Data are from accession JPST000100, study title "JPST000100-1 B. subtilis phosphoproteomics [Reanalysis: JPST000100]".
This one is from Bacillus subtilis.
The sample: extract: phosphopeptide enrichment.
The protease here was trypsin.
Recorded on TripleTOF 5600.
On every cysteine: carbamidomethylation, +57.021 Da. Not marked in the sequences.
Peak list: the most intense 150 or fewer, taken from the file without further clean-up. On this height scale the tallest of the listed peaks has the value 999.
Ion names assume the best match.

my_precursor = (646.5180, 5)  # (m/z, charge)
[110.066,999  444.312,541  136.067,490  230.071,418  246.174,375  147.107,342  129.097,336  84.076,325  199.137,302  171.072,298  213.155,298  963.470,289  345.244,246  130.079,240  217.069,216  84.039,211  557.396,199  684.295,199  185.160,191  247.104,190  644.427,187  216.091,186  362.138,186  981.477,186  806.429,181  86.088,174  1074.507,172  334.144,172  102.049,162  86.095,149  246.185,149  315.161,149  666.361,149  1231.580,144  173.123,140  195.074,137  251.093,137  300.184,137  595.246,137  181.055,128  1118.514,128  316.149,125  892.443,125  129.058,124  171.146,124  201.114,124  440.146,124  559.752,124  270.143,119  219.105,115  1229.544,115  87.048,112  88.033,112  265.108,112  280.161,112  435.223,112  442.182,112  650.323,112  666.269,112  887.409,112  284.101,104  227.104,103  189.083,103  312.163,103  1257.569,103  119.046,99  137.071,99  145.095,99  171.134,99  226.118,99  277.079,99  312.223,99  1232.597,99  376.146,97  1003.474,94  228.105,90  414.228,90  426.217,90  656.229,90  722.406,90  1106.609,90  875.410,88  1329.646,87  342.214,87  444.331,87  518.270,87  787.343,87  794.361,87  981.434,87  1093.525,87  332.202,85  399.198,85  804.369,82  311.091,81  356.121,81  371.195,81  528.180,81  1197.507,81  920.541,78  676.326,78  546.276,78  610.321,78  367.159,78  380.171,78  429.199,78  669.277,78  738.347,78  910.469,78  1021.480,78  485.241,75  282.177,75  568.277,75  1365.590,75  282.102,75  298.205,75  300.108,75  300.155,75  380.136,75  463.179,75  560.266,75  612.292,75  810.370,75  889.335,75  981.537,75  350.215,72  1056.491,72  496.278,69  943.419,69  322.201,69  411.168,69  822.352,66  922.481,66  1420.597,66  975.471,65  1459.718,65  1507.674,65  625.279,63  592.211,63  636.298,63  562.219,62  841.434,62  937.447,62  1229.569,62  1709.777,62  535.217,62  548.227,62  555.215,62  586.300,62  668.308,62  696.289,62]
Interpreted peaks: y4 = 444.312; y3 = 345.244; y5 = 557.396; y6 = 644.427; b3-H2O = 362.138; imm(L/I) = 86.095; y2 = 246.185; a2 = 189.083; b5 = 656.229; b3 = 380.136; b4-CH4SO = 463.179
Call: TDYM(ox)EPVTHTESGTAHIVLAEGDNSIVVVK (0.60)